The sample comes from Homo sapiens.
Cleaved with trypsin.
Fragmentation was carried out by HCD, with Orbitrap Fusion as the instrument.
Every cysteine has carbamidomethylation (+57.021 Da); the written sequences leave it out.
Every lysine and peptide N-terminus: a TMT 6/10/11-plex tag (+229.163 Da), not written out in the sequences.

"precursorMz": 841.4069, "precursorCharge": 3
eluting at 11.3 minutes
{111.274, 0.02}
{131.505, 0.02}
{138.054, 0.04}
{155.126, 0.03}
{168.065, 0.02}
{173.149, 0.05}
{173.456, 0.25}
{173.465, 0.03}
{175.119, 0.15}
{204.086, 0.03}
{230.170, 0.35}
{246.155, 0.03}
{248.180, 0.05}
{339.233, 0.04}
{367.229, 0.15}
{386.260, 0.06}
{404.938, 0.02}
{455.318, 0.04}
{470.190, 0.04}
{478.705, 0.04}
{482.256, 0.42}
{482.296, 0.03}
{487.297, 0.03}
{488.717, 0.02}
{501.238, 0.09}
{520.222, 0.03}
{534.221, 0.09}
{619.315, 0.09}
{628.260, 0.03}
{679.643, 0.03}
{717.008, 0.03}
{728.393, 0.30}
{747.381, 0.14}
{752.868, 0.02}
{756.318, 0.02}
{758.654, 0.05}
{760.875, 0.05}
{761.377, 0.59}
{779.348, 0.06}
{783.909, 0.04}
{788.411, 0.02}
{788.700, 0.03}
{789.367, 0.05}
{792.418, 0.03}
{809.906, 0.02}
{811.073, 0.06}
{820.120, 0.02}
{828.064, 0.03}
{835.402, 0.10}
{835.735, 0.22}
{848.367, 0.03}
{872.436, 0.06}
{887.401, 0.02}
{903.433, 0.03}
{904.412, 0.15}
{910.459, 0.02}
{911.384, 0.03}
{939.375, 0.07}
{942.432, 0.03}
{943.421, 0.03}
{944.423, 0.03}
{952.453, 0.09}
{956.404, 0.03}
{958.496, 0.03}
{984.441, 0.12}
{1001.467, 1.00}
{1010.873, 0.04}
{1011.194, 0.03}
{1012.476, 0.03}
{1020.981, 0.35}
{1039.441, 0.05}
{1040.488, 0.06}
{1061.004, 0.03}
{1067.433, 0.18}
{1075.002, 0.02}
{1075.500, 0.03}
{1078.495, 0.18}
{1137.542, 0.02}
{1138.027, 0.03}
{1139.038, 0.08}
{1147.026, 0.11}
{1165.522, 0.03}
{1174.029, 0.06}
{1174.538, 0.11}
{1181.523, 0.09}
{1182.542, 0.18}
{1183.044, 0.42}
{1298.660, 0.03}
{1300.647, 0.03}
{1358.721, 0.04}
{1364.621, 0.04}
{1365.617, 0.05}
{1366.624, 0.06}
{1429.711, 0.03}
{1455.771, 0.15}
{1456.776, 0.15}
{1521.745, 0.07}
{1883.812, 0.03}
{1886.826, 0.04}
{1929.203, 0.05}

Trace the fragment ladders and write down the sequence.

A precursor at m/z 841.4069 with charge 3+ means a neutral mass of 2521.199 Da.

Take water plus a proton (19.018) as the start and read the y series from the C-terminus:
y1 175.119: +156.101 = R
y2 246.155: +71.036 = A
y4 487.297: +241.142 = perhaps L/I + Q (order unknown)
y(n) 904.412: +417.115 = unidentified residues
y(n) 1001.467: +97.055 = P
y(n) 1358.721: +357.254 = K(+229.16)
y(n) 1455.771: +97.050 = P
Whole peptide (MH+) minus the last y ion: 1066.44 = unidentified residues

b series, N-terminal end first, starting from the mass of a proton (1.007):
b1 367.229: +366.222 = H with the terminal +229.16
b2 482.256: +115.027 = a gap consistent with D
b3 619.315: +137.059 = H
b4 779.348: +160.033 = C(+57.02)
b5 939.375: +160.027 = C(+57.02)
b6 1067.433: +128.058 = Q
b8 1521.745: +454.312 = perhaps K(+229.16) + P (order unknown)

Putting the steps together: H[115.027]HCCQPKP[417.115][241.142]AR. This is not a full sequence.

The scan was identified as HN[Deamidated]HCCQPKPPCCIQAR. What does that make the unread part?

N[Deamidated] accounts for the 115.027 gap (calc. 115.027).
PC[Carbamidomethyl]C[Carbamidomethyl] accounts for the 417.115 gap (calc. 417.114).
IQ accounts for the 241.142 gap (calc. 241.143).
Its calculated mass is 2521.196 Da, and the precursor gives 2521.199.

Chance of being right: 0.99
Peak identities:
m/z 175.119: y1+ +R
m/z 246.155: y2+ +A
m/z 487.297: y4+ +IQ
m/z 904.412: y7+ +PCC
m/z 1001.467: y8+ +P
m/z 501.238: y8++
m/z 1358.721: y9+ +K
m/z 1455.771: y10+ +P
m/z 728.393: y10++
m/z 792.418: y11++ +Q
m/z 872.436: y12++ +C
m/z 952.453: y13++ +C
m/z 1020.981: y14++ +H
m/z 1078.495: y15++ +N[Deamidated]
m/z 367.229: b1+ +H
m/z 482.256: b2+ +N[Deamidated]
m/z 619.315: b3+ +H
m/z 779.348: b4+ +C
m/z 939.375: b5+ +C
m/z 470.190: b5++
m/z 1067.433: b6+ +Q
m/z 534.221: b6++
m/z 1521.745: b8+ +PK
m/z 761.377: b8++
m/z 809.906: b9++ +P
m/z 1075.002: b13++
m/z 1139.038: b14++ +Q
m/z 1174.538: b15++ +A
m/z 984.441: y8-NH3+
m/z 783.909: y11-NH3++
m/z 1012.476: y14-NH3++
m/z 752.868: b8-NH3++
m/z 339.233: a1+
m/z 911.384: a5+
m/z 1039.441: a6+
m/z 835.402: p-H2O+++
m/z 835.735: p-NH3+++
m/z 455.318: internal PK
m/z 628.260: internal PPCCI
m/z 756.318: internal PPCCIQ
m/z 230.170: cleaved tag
m/z 1075.500: b13++ isotope
m/z 1456.776: y10+ isotope